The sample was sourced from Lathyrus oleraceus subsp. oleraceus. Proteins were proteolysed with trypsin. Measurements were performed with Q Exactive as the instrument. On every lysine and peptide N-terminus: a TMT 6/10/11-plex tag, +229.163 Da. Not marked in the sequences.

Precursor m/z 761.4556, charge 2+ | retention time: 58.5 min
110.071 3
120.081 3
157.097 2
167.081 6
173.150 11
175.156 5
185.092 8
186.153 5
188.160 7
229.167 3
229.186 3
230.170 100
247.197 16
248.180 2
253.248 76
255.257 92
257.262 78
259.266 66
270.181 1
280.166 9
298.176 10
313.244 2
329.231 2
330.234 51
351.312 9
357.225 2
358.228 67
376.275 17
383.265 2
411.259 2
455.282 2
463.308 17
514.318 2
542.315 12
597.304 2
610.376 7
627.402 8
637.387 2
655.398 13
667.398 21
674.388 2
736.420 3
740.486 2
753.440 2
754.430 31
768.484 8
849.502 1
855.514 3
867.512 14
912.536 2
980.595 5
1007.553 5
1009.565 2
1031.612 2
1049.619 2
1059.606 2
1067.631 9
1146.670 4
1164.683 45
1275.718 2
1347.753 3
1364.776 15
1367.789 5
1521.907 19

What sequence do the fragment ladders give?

For precursor m/z 761.4556 and charge 2+: neutral mass 1520.897 Da.

y ladder (C-terminus first), start = water + proton (19.018):
y1 376.275: +357.257 = K(+229.16)
y2 463.308: +87.033 = S
y3 610.376: +147.068 = F
y4 667.398: +57.022 = G
y5 754.430: +87.032 = S
y6 867.512: +113.082 = L/I
y7 980.595: +113.083 = L/I
y8 1067.631: +87.036 = S
y9 1164.683: +97.052 = P
How far from the last y ion to MH+? 357.22 = Q with the terminal +229.16

b series, read from the N-terminus, beginning at a proton (1.007):
b1 358.228: +357.221 = Q with the terminal +229.16
b2 455.282: +97.054 = P
b3 542.315: +87.033 = S
b4 655.398: +113.083 = L/I
b5 768.484: +113.086 = L/I
b6 855.514: +87.030 = S
b7 912.536: +57.022 = G
b8 1059.606: +147.070 = F
Taking water and the last b ion from MH+ leaves 444.29 = a mass that would fit K(+229.16) + S

The match is the peptide QPSLLSGFSK. Its calculated mass is 1520.897 Da. Caveat: nothing in these steps tells L from I.

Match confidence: confident, 99%
Assigned peaks:
y1	376.275
y2	463.308
y3	610.376
y4	667.398
y5	754.430
y6	867.512
y7	980.595
y8	1067.631
y9	1164.683
b1	358.228
b2	455.282
b3	542.315
b4	655.398
b5	768.484
b6	855.514
b7	912.536
b8	1059.606
y5-H2O	736.420
y6-H2O	849.502
y8-H2O	1049.619
y9-H2O	1146.670
b4-H2O	637.387
a1	330.234
a3	514.318
a4	627.402
a5	740.486
a8	1031.612
precursor	1521.907
internal PSL-H2O	280.166
internal PSL	298.176
internal PSLL	411.259
imm F	120.081
whole tag	230.170